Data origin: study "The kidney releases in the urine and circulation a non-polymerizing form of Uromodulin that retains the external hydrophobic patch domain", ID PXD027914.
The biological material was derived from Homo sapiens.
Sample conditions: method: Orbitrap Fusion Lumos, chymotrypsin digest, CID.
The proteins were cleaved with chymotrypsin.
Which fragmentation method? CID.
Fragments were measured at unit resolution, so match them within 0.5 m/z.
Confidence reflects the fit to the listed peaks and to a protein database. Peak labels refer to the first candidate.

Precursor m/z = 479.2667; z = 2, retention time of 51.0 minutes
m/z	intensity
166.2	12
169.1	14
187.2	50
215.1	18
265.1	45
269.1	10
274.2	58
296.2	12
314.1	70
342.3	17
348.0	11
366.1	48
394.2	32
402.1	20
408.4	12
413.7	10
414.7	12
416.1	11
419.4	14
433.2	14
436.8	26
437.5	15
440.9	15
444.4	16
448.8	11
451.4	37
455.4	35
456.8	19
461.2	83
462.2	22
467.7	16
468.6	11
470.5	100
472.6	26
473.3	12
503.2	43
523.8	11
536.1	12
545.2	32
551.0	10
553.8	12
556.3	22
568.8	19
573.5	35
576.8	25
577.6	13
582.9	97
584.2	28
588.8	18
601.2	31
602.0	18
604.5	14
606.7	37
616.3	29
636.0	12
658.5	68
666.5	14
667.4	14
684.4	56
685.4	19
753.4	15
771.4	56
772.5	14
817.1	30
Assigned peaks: 187.2 y2 | 274.2 y3 | 402.1 y4 | 503.2 y5 | 616.3 y6 | 342.3 b3 | 455.4 b4 | 556.3 b5 | 684.4 b6 | 771.4 b7 | 169.1 y2-H2O | 667.4 b6-NH3 | 753.4 b7-H2O | 314.1 a3 | 470.5 parent-H2O^2 | 685.4 b6 M+1 | 772.5 b7 M+1
Match: DILLTQSPA, 0.85
Molecular formula: C42H72N10O15; Error: +1.0 ppm; Explained intensity: 36%; Residues the ladder does not order: D1-L3, P8-A9